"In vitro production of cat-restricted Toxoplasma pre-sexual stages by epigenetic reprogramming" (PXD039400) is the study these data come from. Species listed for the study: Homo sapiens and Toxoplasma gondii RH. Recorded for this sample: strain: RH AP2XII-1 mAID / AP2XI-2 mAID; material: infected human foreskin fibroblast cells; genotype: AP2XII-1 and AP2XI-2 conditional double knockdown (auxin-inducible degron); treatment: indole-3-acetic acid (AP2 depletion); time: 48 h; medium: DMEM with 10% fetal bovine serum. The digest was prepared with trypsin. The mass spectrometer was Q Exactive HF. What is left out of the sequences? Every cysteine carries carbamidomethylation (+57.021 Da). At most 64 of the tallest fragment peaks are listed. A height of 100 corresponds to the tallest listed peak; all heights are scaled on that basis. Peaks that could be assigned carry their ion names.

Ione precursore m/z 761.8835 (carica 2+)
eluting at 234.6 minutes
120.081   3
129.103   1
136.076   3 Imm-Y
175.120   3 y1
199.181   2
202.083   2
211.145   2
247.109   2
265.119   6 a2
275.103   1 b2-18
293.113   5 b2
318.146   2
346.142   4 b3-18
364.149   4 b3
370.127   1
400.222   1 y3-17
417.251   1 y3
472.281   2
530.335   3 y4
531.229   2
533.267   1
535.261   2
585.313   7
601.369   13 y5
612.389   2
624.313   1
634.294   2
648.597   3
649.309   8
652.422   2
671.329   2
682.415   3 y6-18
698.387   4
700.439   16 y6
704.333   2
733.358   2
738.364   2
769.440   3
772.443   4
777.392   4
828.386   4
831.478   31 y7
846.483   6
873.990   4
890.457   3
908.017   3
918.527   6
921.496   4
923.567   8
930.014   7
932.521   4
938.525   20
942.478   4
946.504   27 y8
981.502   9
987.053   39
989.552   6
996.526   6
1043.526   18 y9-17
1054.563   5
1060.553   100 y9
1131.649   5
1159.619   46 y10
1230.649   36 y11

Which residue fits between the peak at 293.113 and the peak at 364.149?
A gap of 71.036 fits alanine (A), residue mass 71.037.

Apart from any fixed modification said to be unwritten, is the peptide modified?
None to report.

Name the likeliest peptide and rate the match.
EYAVNDMVALLER (99%)